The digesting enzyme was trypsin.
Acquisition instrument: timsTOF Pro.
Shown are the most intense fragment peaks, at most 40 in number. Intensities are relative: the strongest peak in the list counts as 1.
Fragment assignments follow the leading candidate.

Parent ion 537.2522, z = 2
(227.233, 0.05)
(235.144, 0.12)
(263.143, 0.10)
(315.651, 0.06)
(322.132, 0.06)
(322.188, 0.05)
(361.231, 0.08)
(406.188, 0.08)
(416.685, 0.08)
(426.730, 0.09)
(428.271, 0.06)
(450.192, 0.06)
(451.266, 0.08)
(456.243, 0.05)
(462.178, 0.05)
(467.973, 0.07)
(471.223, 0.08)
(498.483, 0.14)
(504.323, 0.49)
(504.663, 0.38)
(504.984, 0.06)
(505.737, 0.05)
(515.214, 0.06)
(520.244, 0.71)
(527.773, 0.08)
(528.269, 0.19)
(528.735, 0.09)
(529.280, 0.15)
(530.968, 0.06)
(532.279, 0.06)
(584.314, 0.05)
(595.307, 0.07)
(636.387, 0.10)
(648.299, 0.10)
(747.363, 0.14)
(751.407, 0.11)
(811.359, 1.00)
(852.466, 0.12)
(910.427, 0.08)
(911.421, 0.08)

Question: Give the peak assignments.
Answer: {"235.144": "a2", "263.143": "b2", "315.651": "y5-H2O(2+)", "406.188": "y6(2+)", "456.243": "y4-CH4SO", "520.244": "y4", "528.735": "prec-NH3(2+)", "648.299": "y5", "747.363": "y6-CH4SO", "811.359": "y6", "910.427": "y7"}

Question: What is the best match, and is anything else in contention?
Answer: {"YVYQPM[+15.9949]EK": "98%"}

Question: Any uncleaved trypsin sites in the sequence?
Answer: Count: 0.

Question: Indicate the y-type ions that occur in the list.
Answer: y4, y5, y6 and y7.